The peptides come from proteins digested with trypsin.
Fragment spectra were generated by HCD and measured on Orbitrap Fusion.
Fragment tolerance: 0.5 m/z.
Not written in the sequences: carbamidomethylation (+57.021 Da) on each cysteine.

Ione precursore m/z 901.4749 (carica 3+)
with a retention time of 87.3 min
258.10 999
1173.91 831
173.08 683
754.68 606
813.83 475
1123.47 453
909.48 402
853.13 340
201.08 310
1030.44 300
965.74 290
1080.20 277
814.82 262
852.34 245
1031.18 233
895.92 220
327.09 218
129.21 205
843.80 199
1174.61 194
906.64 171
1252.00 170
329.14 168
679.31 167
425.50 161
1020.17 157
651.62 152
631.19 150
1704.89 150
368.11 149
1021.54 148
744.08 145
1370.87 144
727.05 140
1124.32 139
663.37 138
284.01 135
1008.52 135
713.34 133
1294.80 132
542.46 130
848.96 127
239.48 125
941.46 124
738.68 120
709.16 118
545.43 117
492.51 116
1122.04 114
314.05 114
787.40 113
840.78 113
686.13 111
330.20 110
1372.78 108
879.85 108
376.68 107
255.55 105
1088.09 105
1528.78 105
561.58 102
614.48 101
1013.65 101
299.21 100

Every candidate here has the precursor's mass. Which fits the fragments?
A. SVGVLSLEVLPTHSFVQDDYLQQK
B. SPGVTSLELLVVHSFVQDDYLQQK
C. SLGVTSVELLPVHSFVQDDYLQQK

Option C: SLGVTSVELLPVHSFVQDDYLQQK.

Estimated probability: 0.99
Fragment matches: 679.31 is y5 | 909.48 is y7 | 1370.87 is y11 | 686.13 is y11(2+) | 754.68 is y12(2+) | 852.34 is y14(2+) | 965.74 is y16(2+) | 1030.44 is y17(2+) | 1123.47 is y19(2+) | 1173.91 is y20(2+) | 1252.00 is y22(2+) | 201.08 is b2 | 258.10 is b3 | 545.43 is b6 | 173.08 is a2 | 329.14 is a4